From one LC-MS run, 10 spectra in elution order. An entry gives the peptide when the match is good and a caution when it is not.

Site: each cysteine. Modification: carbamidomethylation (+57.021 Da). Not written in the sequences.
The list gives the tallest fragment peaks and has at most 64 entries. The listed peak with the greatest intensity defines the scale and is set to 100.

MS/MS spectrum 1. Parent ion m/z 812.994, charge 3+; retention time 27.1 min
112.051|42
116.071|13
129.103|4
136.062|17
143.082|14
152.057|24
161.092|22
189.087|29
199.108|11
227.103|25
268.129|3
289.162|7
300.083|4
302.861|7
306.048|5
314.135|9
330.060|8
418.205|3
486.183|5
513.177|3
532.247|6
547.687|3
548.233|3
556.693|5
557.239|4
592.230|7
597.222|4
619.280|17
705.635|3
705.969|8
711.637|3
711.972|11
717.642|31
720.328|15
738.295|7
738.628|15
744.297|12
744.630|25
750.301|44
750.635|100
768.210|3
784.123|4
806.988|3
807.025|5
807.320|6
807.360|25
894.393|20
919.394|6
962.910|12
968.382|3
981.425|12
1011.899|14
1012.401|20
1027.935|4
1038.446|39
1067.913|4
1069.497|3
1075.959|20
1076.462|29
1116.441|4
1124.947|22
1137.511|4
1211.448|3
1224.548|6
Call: STPESGDS(ph)DKESVGSSSTSNEGGR (confidence 85%); or STPESGDSDKES(ph)VGSSSTSNEGGR (confidence 10%)
Annotated peaks (top candidate): 289.162 [y3], 418.205 [y4], 532.247 [y5], 619.280 [y6], 720.328 [y7], 807.360 [y8], 894.393 [y9], 981.425 [y10], 1038.446 [y11], 1137.511 [y12], 1224.548 [y13], 968.382 [y19²⁺], 1011.899 [y20²⁺], 1124.947 [y22²⁺], 750.301 [y22³⁺], 189.087 [b2], 919.394 [y19-H3PO4²⁺], 962.910 [y20-H3PO4²⁺], 1067.913 [y21-NH3²⁺], 1075.959 [y22-H3PO4²⁺], 1116.441 [y22-NH3²⁺], 268.129 [b3-H2O], 161.092 [a2], 806.988 [precursor-H2O³⁺], 807.320 [precursor-NH3³⁺], 314.135 [int(PES)], 486.183 [int(PESGD)], 750.635 [y22³⁺ 13C], 1012.401 [y20²⁺ 13C], 1076.462 [y22-H3PO4²⁺ 13C]

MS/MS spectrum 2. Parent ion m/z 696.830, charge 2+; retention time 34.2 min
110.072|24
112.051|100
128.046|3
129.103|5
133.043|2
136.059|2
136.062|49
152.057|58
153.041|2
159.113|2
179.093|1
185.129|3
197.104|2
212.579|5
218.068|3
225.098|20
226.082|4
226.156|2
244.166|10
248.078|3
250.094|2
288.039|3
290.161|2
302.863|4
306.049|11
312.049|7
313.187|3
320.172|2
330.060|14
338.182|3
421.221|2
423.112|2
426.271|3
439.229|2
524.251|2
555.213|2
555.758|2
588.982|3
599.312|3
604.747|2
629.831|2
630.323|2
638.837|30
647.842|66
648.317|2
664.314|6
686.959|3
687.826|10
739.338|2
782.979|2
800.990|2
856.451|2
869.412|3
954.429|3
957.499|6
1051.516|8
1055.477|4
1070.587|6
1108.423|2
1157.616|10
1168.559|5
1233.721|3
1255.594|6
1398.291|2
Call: HSLTSQSQIS(ph)PK (confidence 99%)
Annotated peaks: 244.166 [y2], 524.251 [y4], 739.338 [y6], 954.429 [y8], 1055.477 [y9], 1168.559 [y10], 1255.594 [y11], 225.098 [b2], 338.182 [b3], 439.229 [b4], 869.412 [b8], 129.103 [y1-H2O], 226.156 [y2-H2O], 313.187 [y3-H3PO4], 426.271 [y4-H3PO4], 856.451 [y8-H3PO4], 957.499 [y9-H3PO4], 1070.587 [y10-H3PO4], 1157.616 [y11-H3PO4], 320.172 [b3-H2O], 421.221 [b4-H2O], 1051.516 [b10-H3PO4], 197.104 [a2], 647.842 [precursor-H3PO4²⁺], 687.826 [precursor-H2O²⁺], 110.072 [imm H]

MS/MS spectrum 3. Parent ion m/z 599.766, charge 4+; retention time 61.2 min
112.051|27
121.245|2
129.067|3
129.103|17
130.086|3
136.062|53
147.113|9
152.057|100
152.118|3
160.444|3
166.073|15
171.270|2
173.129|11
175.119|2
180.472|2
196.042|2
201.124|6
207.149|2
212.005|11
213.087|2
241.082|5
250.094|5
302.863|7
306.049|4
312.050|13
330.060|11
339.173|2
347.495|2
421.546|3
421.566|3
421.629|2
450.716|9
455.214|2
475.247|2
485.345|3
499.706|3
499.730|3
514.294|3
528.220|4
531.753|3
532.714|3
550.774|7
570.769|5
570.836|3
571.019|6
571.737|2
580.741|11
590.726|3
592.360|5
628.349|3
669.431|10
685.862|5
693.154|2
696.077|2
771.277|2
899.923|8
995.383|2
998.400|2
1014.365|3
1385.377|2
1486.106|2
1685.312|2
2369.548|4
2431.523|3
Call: QEEIDES(ph)DDDLDDKPSPIKK (confidence 90%)
Annotated peaks: 147.113 [y1], 485.345 [y4], 669.431 [y6], 514.294 [y9²⁺], 570.836 [y10²⁺], 628.349 [y11²⁺], 685.862 [y12²⁺], 129.103 [y1-H2O], 130.086 [y1-NH3], 899.923 [y16-H3PO4²⁺], 241.082 [b2-NH3]

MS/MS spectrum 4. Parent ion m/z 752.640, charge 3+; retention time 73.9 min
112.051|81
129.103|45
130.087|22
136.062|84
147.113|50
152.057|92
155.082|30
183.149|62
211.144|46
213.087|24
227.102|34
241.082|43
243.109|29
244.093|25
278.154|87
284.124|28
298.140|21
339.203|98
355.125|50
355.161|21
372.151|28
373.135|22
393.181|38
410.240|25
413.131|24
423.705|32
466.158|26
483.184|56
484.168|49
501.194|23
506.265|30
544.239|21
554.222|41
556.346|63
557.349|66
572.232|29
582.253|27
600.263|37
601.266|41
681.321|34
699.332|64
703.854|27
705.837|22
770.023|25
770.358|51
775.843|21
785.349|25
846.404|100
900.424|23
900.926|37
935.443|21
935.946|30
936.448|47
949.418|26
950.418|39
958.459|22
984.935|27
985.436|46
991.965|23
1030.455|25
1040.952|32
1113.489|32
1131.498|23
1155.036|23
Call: EENQAGPEATTS(ph)DPQDLDMK (confidence 85%); or EENQAGPEATT(ph)SDPQDLDMK (confidence 10%)
Annotated peaks (top candidate): 147.113 [y1], 278.154 [y2], 393.181 [y3], 506.265 [y4], 846.404 [y7], 423.705 [y7²⁺], 373.135 [b3], 501.194 [b4], 572.232 [b5], 129.103 [y1-H2O], 130.087 [y1-NH3], 1030.455 [y9-H3PO4], 1131.498 [y10-H3PO4], 950.418 [y18-H3PO4²⁺], 241.082 [b2-H2O], 355.125 [b3-H2O], 483.184 [b4-H2O], 484.168 [b4-NH3], 554.222 [b5-H2O], 544.239 [a5], 284.124 [int(GPE)], 298.140 [int(PEA)], 355.161 [int(AGPE)], 372.151 [int(ENQ)]

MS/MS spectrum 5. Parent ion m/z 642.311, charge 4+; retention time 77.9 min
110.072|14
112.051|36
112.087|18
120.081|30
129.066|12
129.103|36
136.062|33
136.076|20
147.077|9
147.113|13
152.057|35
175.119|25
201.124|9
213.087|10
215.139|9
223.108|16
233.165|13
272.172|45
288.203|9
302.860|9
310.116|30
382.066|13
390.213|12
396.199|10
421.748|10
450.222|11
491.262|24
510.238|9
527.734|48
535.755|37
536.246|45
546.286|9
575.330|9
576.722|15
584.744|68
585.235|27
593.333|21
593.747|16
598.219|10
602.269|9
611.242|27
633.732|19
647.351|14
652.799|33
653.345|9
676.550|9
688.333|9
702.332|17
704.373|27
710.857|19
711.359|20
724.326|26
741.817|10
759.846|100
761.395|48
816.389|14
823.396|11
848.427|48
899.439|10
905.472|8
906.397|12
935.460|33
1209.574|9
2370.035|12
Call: KT(ph)PVKEPNSENVDISSGGGVTGWK (confidence 95%)
Annotated peaks: 147.113 [y1], 390.213 [y3], 491.262 [y4], 647.351 [y6], 704.373 [y7], 761.395 [y8], 848.427 [y9], 935.460 [y10], 310.116 [b2], 652.799 [b11²⁺], 702.332 [b12²⁺], 759.846 [b13²⁺], 816.389 [b14²⁺], 129.103 [y1-H2O], 653.345 [b12-H3PO4²⁺], 710.857 [b13-H3PO4²⁺], 711.359 [b13-H3PO4²⁺ 13C]

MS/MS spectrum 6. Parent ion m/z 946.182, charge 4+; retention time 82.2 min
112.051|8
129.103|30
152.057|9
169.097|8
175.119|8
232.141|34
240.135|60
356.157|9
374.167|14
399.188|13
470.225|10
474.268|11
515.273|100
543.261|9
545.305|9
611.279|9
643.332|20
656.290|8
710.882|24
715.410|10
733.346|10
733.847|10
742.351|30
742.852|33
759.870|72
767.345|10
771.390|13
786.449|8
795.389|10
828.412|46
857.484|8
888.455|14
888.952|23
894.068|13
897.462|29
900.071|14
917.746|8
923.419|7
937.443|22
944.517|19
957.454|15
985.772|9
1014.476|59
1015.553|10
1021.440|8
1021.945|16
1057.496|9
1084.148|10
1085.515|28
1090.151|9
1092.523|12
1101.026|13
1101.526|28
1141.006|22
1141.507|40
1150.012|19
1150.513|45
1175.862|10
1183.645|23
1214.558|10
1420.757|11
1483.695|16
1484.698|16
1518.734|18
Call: EKPTDTEGLEGS(ph)PEKHEPSAVPATEAGEGQQPWGR (confidence 50%); or EKPTDT(ph)EGLEGSPEKHEPSAVPATEAGEGQQPWGR (confidence 20%); or EKPT(ph)DTEGLEGSPEKHEPSAVPATEAGEGQQPWGR (confidence 15%); or anything else (confidence 15%)
Annotated peaks (top candidate): 175.119 [y1], 232.141 [y2], 515.273 [y4], 643.332 [y5], 771.390 [y6], 828.412 [y7], 957.454 [y8], 1014.476 [y9], 1085.515 [y10], 543.261 [y10²⁺], 1214.558 [y11], 1483.695 [y14], 742.351 [y14²⁺], 1021.440 [b18²⁺], 1150.012 [b21²⁺], 923.419 [b26³⁺], 470.225 [y8-H2O²⁺], 733.346 [y14-H2O²⁺], 240.135 [b2-H2O], 169.097 [b3-H2O²⁺], 1101.026 [b21-H3PO4²⁺], 1141.006 [b21-H2O²⁺], 1141.507 [b21-NH3²⁺], 399.188 [int(PATE)], 733.847 [y14-H2O²⁺ 13C], 742.852 [y14²⁺ 13C], 1021.945 [b18²⁺ 13C], 1101.526 [b21-H3PO4²⁺ 13C], 1150.513 [b21²⁺ 13C], 1484.698 [y14 13C]

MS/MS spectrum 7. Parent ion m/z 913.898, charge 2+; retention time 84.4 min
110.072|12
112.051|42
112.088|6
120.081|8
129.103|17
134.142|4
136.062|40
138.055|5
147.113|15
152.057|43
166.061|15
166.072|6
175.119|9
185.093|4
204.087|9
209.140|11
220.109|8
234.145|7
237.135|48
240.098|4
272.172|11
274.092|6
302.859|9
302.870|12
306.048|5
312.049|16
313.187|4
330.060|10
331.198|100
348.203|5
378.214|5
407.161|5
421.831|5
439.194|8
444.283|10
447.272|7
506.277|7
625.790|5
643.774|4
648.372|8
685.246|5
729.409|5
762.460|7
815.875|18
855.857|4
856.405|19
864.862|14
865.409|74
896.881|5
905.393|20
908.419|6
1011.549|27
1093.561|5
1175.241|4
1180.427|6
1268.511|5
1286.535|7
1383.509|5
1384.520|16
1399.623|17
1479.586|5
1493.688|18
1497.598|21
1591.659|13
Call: VHSDS(ph)ETDDIGFIPSK (confidence 50%); or VHSDSET(ph)DDIGFIPSK (confidence 30%); or VHS(ph)DSETDDIGFIPSK (confidence 5%)
Annotated peaks (top candidate): 147.113 [y1], 234.145 [y2], 331.198 [y3], 444.283 [y4], 648.372 [y6], 237.135 [b2], 439.194 [b4], 1383.509 [b12], 129.103 [y1-H2O], 313.187 [y3-H2O], 855.857 [y15-NH3²⁺], 209.140 [a2], 110.072 [imm H], 120.081 [imm F]

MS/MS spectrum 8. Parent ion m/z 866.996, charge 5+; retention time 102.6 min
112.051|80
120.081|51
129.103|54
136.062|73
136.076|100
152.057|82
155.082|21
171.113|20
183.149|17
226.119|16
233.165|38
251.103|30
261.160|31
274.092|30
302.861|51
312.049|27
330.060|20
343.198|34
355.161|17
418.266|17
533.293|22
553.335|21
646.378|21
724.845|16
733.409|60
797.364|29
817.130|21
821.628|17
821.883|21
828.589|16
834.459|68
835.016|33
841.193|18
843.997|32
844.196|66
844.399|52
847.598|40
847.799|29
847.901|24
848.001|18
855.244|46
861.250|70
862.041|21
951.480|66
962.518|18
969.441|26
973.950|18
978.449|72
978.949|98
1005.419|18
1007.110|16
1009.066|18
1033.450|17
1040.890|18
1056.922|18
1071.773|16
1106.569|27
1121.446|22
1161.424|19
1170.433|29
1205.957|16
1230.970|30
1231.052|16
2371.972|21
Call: KDVPLGPEDPKEEDGSFDY(ph)SDEDNKPLQGSQTSLDGTIK (confidence 75%); or KDVPLGPEDPKEEDGSFDYS(ph)DEDNKPLQGSQTSLDGTIK (confidence 10%); or KDVPLGPEDPKEEDGS(ph)FDYSDEDNKPLQGSQTSLDGTIK (confidence 5%)
Annotated peaks (top candidate): 418.266 [y4], 533.293 [y5], 646.378 [y6], 733.409 [y7], 834.459 [y8], 962.518 [y9], 1106.569 [y11], 343.198 [b3], 553.335 [b5], 951.480 [b9], 978.449 [b18²⁺], 129.103 [y1-H2O], 226.119 [b2-H2O], 969.441 [b18-H2O²⁺], 120.081 [imm F], 136.076 [imm Y], 978.949 [b18²⁺ 13C]

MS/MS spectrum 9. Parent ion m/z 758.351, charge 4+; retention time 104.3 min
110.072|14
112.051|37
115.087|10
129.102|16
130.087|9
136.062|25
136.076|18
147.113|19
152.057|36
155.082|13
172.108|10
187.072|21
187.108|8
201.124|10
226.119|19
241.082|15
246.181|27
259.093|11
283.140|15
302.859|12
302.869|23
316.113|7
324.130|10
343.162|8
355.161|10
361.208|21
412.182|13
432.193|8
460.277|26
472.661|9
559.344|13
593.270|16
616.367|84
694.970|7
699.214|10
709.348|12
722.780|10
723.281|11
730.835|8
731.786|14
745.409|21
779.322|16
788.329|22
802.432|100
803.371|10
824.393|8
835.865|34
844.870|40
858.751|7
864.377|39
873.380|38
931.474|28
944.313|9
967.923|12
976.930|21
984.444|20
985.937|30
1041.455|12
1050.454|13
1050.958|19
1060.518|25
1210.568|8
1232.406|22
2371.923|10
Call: EGHS(ph)PEGSTVTYHLLGPQEEGEGVVDVK (confidence 98%)
Annotated peaks: 147.113 [y1], 246.181 [y2], 361.208 [y3], 460.277 [y4], 559.344 [y5], 616.367 [y6], 745.409 [y7], 802.432 [y8], 931.474 [y9], 1060.518 [y10], 187.072 [b2], 324.130 [b3], 731.786 [b13²⁺], 788.329 [b14²⁺], 844.870 [b15²⁺], 873.380 [b16²⁺], 985.937 [b18²⁺], 1050.454 [b19²⁺], 129.102 [y1-H2O], 130.087 [y1-NH3], 699.214 [b6-H2O], 944.313 [b9-H2O], 472.661 [b9-H2O²⁺], 722.780 [b13-H2O²⁺], 779.322 [b14-H2O²⁺], 835.865 [b15-H2O²⁺], 824.393 [b16-H3PO4²⁺], 864.377 [b16-H2O²⁺], 976.930 [b18-H2O²⁺], 1041.455 [b19-H2O²⁺], 155.082 [int(GP)], 201.124 [int(TV)], 226.119 [int(PQ)], 241.082 [int(EE-H2O)], 259.093 [int(EE)], 283.140 [int(GPQ)], 316.113 [int(EEG)], 343.162 [int(GEGV)], 355.161 [int(PQE)], 412.182 [int(GPQE)], 110.072 [imm H], 136.076 [imm Y], 723.281 [b13-H2O²⁺ 13C], 1050.958 [b19²⁺ 13C]

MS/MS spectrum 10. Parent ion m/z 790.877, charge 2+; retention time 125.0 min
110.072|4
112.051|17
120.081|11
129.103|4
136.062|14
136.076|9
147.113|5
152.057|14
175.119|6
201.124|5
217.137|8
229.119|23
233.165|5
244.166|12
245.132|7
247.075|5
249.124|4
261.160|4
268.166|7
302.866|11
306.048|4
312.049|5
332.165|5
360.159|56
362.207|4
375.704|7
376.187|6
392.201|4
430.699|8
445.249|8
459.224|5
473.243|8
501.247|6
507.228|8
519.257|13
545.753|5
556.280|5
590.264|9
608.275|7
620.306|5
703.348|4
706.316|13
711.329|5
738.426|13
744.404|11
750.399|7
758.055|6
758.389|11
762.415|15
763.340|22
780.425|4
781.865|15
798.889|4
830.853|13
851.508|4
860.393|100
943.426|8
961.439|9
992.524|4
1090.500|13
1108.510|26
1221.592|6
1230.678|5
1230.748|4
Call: IDMIFTPGPPST(ph)PK (confidence 65%); or IDMIFTPGPPS(ph)TPK (confidence 35%)
Annotated peaks (top candidate): 147.113 [y1], 244.166 [y2], 706.316 [y6], 763.340 [y7], 860.393 [y8], 430.699 [y8²⁺], 961.439 [y9], 1108.510 [y10], 1221.592 [y11], 229.119 [b2], 360.159 [b3], 473.243 [b4], 620.306 [b5], 129.103 [y1-H2O], 762.415 [y8-H3PO4], 943.426 [y9-H2O], 1090.500 [y10-H2O], 545.753 [y10-H2O²⁺], 703.348 [b6-H2O], 201.124 [a2], 332.165 [a3], 445.249 [a4], 781.865 [precursor-H2O²⁺], 217.137 [int(MI-CO)], 233.165 [int(IF-CO)], 245.132 [int(MI)], 247.075 [int(DM)], 249.124 [int(FT)], 261.160 [int(IF)], 362.207 [int(IFT)], 392.201 [int(MIF)], 507.228 [int(DMIF)], 120.081 [imm F]

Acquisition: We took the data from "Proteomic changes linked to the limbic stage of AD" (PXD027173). Sample organism: Homo sapiens. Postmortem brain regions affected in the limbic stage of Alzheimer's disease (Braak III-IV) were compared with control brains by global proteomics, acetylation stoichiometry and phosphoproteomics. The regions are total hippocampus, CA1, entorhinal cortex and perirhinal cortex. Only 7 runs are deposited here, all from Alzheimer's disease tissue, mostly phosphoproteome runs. Proteolysis: trypsin. The measurements used Q Exactive HF as the mass spectrometer and HCD for fragmentation.